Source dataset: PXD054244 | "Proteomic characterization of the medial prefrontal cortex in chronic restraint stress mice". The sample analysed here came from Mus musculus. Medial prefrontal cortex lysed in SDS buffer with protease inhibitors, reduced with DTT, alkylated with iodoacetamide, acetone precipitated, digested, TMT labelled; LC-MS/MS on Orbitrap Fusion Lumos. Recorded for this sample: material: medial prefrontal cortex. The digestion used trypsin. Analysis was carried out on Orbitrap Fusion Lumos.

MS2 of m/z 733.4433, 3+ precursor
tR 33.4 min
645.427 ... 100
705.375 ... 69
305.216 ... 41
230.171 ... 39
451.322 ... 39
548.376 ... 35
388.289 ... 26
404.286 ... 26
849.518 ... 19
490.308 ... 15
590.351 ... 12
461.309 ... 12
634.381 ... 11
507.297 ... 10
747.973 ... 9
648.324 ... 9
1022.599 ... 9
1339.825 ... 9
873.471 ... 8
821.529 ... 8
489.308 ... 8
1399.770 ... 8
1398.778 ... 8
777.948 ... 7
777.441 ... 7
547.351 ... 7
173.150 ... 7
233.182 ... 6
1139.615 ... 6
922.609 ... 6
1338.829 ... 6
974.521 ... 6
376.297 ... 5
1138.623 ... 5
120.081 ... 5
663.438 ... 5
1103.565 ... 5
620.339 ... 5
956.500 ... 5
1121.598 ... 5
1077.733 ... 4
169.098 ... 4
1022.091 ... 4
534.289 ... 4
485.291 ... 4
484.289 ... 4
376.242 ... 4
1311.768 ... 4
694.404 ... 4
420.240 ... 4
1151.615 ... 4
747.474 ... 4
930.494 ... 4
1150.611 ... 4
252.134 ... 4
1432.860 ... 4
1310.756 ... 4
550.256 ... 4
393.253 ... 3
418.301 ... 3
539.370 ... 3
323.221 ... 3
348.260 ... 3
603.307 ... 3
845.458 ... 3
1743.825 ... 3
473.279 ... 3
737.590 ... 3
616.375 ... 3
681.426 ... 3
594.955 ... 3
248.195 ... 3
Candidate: (tmtpro)-VGEDPATFK(tmtpro)PPK(tmtpro) (near certain)
Modifications: a TMTpro tag on the N-terminus, a TMTpro tag on K9 and a TMTpro tag on K12
Precursor mass error: +6.9 ppm
Share of listed intensity explained: 58%
Backbone bonds with an ion: 10 of 11
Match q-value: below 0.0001
Neutral mass: 2197.308 Da
Fragment ions:
- 120.081: imm F
- 169.098: int. PA
- 305.216: intact tag
- 323.221: y3 2+
- 376.297: a1
- 404.286: b1
- 451.322: y1
- 461.309: b2
- 539.370: y4 2+
- 548.376: y2
- 590.351: b3
- 645.427: y3
- 663.438: y6 2+
- 681.426: int. TFK(tmtpro)
- 705.375: b4
- 747.474: y8 2+
- 777.441: b9 2+
- 777.948: b9 2+ 13C
- 849.518: int. PATFK(tmtpro)
- 873.471: b6
- 956.500: b7-H2O
- 974.521: b7
- 1077.733: y4
- 1103.565: b8-H2O
- 1121.598: b8